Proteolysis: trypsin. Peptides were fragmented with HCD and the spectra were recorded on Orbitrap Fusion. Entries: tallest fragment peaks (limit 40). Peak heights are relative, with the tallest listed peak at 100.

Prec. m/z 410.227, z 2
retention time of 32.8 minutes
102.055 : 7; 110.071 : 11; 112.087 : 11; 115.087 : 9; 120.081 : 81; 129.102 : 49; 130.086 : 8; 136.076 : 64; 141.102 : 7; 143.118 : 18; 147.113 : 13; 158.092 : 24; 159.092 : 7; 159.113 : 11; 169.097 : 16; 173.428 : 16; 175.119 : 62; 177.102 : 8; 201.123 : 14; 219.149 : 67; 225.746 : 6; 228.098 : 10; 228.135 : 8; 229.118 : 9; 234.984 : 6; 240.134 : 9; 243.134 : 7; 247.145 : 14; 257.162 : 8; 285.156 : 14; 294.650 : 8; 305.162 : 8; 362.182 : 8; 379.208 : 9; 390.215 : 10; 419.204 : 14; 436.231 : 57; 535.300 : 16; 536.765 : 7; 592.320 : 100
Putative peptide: GGLGVGGFR
Estimated confidence: 99%
Modifications: none
Elemental formula: C36H58N12O10
Monoisotopic mass: 818.4399 Da
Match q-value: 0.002
Precursor neutral mass: 818.439 Da
Assignments: y6 592.320 | immonium F 120.081 | y1 175.119 | y4 436.231 | y1-NH3 158.092 | y5 535.300 | b4 285.156 | y4-NH3 419.204 | immonium R-NH3 112.087 | y3 379.208 | y3-NH3 362.182 | b3 228.135 | y2-NH3 305.162 | a4 257.162